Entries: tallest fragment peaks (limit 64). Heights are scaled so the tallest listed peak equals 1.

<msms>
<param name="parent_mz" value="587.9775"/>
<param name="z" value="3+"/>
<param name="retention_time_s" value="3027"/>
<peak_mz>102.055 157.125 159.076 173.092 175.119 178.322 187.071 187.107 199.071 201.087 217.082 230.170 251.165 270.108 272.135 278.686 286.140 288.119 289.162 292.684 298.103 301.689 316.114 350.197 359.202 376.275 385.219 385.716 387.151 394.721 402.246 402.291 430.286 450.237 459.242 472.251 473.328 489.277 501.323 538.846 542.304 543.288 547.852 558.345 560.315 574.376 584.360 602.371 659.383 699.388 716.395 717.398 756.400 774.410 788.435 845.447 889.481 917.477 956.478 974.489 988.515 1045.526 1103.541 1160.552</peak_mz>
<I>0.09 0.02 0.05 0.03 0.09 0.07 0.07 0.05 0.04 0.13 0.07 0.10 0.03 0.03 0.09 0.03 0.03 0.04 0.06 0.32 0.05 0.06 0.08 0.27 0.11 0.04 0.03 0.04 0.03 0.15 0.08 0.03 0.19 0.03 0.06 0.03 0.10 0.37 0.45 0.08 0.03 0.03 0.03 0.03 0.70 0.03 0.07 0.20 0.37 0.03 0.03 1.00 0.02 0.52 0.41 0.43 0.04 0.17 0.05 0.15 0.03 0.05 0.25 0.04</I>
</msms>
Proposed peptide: [+229.1629]-K[+72.0211]ATDAEADVASLNR
Assignment confidence: moderate
Peaks accounted for:
102.055	immonium E
159.076	internal AS
173.092	internal AT
175.119	y1
187.071	internal DA
199.071	internal TD-H2O
201.087	internal AE
217.082	internal TD
230.170	tag ion
251.165	b2(2+)
270.108	internal ATD-H2O
272.135	y2-NH3
286.140	internal ADV
288.119	internal ATD
289.162	y2
292.684	b3-H2O(2+)
298.103	internal DAE-H2O
301.689	b3(2+)
316.114	internal DAE
350.197	b4-H2O(2+)
359.202	b4(2+)
385.219	y3-NH3
385.716	b5-H2O(2+)
387.151	internal DAEA
394.721	b5(2+)
402.246	y3
402.291	a1
430.286	b1
450.237	b6-H2O(2+)
459.242	b6(2+)
472.251	y4-NH3
473.328	a2
489.277	y4
501.323	b2
542.304	y5-H2O
543.288	y5-NH3
560.315	y5
574.376	a3
584.360	b3-H2O
602.371	b3
659.383	y6
699.388	b4-H2O
717.398	b4
756.400	y7-H2O
774.410	y7
788.435	b5
845.447	y8
889.481	a6
917.477	b6
956.478	y9-H2O
974.489	y9
988.515	b7
1045.526	y10
1103.541	b8
1160.552	y11

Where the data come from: Sample organism: Mus musculus. The sample: strain: C57BL/6J; material: quadriceps muscle; extract: TiO2 phosphopeptide enrichment (acetyl-lysine flow-through); sex: female; mixed groups: young, aged, aged + Corylin, pooled reference. Protein digestion was performed with trypsin. Instrument = Orbitrap Fusion Lumos.